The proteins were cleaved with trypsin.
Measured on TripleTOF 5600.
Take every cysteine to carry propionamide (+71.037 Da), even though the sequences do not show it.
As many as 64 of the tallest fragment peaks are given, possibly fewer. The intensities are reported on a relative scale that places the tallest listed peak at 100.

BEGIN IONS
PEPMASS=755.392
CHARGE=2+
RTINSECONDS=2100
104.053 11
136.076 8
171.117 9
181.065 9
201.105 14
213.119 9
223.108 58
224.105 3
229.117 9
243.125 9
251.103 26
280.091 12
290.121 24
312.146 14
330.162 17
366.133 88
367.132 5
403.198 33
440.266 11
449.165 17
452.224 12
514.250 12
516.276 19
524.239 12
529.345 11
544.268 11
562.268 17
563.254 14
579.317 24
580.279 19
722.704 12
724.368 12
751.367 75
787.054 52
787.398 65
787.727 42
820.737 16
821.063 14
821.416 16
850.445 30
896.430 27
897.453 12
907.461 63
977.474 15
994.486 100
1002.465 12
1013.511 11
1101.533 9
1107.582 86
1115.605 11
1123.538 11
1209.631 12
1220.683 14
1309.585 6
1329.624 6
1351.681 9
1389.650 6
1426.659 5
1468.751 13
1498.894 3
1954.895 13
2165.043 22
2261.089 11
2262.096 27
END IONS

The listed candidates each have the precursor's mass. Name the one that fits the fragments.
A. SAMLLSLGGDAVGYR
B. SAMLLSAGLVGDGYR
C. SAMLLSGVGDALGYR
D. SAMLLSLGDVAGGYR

C, sequence SAMLLSGVGDALGYR. Matched b and y ions per candidate: 8 for A, 8 for B, 11 for C and 9 for D.

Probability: 0.99
Identified fragments: y10 = 994.486, y11 = 1107.582, y7 = 751.367, y9 = 907.461, b4 = 403.198, y8 = 850.445, b3 = 290.121, y5 = 579.317, b5 = 516.276, y10-NH3 = 977.474, y12 = 1220.683, immonium M = 104.053, y13 = 1351.681, immonium Y = 136.076